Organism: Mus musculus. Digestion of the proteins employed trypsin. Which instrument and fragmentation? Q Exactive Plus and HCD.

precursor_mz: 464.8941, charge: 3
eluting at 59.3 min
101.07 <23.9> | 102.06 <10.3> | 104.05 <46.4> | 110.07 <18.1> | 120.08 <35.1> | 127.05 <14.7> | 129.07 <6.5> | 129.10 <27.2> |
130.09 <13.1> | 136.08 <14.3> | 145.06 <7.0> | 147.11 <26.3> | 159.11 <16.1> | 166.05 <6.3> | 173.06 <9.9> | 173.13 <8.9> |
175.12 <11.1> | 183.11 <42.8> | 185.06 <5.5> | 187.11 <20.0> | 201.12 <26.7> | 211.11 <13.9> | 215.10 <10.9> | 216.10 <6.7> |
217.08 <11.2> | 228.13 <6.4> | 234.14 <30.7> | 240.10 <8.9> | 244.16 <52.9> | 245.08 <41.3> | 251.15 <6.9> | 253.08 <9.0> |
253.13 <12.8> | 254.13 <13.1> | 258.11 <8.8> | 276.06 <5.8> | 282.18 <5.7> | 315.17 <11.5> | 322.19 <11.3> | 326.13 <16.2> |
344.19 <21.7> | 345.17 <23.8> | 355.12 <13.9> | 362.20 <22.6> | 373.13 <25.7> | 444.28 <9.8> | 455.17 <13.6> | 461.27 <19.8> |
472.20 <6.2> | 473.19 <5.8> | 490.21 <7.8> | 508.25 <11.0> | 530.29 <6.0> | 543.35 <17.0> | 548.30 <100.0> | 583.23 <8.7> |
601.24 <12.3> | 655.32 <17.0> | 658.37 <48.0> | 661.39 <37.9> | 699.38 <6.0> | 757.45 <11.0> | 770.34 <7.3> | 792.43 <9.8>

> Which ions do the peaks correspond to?
101.07: Q immonium
102.06: a1
104.05: M immonium
129.10: y1-H2O
130.09: y1-NH3
147.11: y1
159.11: internal SV-CO
187.11: internal SV
201.12: a2
211.11: b2-H2O
215.10: internal VD
216.10: internal QS
217.08: internal DE-CO
228.13: internal VQ
234.14: y2
240.10: internal EQ-H2O
245.08: internal DE
258.11: internal EQ
315.17: internal SVQ
326.13: b3-H2O
344.19: y3-H2O
345.17: y3-NH3
355.12: internal DEQ-H2O
362.20: y3
373.13: internal DEQ
455.17: b4-H2O
461.27: y4
472.20: internal VDEQ
473.19: b4
530.29: y5-H2O
548.30: y5
583.23: b5-H2O
601.24: b5
661.39: y6
792.43: y7

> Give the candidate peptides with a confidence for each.
EVDEQMLSVQSK - 0.99

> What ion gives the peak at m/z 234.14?
m/z 234.14 = y2; the last 2 residues (SK), charge 1+.